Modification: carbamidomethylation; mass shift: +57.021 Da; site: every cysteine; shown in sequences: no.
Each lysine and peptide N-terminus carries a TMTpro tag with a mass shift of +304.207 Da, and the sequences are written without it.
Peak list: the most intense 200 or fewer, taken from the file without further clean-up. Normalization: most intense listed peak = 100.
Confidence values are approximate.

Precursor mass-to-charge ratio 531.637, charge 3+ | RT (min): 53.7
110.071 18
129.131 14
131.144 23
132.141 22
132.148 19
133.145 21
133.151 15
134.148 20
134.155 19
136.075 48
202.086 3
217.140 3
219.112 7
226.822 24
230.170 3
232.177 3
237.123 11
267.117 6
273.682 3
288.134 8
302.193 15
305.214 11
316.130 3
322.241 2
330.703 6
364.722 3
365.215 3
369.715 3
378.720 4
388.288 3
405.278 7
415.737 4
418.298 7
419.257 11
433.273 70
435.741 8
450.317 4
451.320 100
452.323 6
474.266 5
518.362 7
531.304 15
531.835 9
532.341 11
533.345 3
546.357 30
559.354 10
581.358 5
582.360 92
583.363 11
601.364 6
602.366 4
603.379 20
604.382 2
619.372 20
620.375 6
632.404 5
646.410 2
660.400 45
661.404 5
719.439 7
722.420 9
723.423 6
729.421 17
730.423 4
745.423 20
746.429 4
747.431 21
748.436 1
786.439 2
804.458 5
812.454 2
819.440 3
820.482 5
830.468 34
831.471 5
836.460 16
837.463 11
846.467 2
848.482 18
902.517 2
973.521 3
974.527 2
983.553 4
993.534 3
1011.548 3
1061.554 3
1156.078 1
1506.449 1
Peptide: QIGGSTYMK
Estimated probability: 0.99
Could also be: -
Modified residues: only the fixed ones
Formula: C58[13C]14H119N13[15N]4O20S
Calculated monoisotopic mass: 1591.8889 Da
Matched intensity: 70%
Bonds covered: 8 of 8
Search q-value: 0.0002
Source protein: Outer membrane receptor for transport of vitamin B12, E colicins, and bacteriophage BF23 (btuB, Q6MHH3)
Peak identities:
ion	m/z
tag reporter	129.131
tag reporter	131.144
tag reporter	132.141
tag reporter	132.148
tag reporter	133.145
tag reporter	133.151
tag reporter	134.148
tag reporter	134.155
Y immonium	136.075
intact tag	305.214
a1	405.278
b1	433.273
y1	451.320
y1 13C	452.323
a2	518.362
b2	546.357
y2	582.360
y2 13C	583.363
b3	603.379
b3 13C	604.382
a4	632.404
b4	660.400
b4 13C	661.404
a5	719.439
b5-H2O	729.421
b5-H2O 13C	730.423
y3	745.423
y3 13C	746.429
b5	747.431
b5 13C	748.436
a6	820.482
b6-H2O	830.468
b6-H2O 13C	831.471
y4	846.467
b6	848.482
a7	983.553
b7-H2O	993.534
b7	1011.548
Probable second peptide in the scan: NLSHNYSLLAR (3+, m/z 531.30): b2 532.341, y5 559.354, b3 619.372, y6 722.420, y7 836.460, y8 973.521

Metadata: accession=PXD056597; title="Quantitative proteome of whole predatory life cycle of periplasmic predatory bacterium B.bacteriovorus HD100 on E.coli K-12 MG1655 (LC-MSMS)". Sample from Bdellovibrio bacteriovorus HD100. Sample details: strain: HD100 and K-12 MG1655; material: cell pellet; genotype: wild type; medium: Ca/HEPES buffer. The proteins were cleaved with trypsin. MS/MS acquired on Orbitrap Fusion Lumos.